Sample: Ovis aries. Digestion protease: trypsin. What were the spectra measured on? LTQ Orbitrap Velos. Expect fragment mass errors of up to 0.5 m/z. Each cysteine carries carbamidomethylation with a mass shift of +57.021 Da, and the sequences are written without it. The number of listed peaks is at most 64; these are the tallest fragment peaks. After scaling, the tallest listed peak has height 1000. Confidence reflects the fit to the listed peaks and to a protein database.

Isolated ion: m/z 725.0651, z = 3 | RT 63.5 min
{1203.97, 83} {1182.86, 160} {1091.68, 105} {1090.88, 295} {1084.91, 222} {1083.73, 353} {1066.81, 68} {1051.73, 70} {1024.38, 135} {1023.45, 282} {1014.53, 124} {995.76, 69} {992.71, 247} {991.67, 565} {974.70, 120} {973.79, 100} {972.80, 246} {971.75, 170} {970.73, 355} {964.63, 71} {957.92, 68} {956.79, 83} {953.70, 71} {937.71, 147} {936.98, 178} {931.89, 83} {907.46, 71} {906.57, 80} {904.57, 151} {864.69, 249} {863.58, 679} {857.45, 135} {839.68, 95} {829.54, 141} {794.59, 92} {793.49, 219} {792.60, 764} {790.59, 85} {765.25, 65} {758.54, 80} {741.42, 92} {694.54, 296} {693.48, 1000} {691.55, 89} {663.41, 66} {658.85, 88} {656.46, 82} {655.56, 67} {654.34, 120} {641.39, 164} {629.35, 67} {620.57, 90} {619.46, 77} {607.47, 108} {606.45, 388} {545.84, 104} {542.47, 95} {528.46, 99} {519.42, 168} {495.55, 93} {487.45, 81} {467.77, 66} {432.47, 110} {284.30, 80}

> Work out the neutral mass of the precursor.
By the relation M = (m/z − 1.00728) × 3, M is 2172.173 Da.

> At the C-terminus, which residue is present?
It is arginine (R).

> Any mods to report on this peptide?
Nope.

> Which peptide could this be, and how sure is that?
KTAGPSVSELIVQAVSSSKER [99%]

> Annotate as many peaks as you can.
b3-17 = 284.30; y3 or y8^2 = 432.47; y4 = 519.42; b6 or b11^2 = 542.47; y10^2 = 545.84; y5 = 606.45; y5 13C = 607.47; b7 = 641.39; b14^2 = 691.55; y6 = 693.48; y6 13C = 694.54; y7 = 792.60; y7 13C = 793.49; a9 = 829.54; b9 = 857.45; y8 = 863.58; y8 13C = 864.69; y18^2 = 936.98; b10-17 = 953.70; b10 = 970.73; b10 13C = 971.75; y19^2 = 972.80; y9 = 991.67; y9 13C = 992.71; y20^2 = 1023.45; b11 = 1083.73; b11 13C = 1084.91; b12 = 1182.86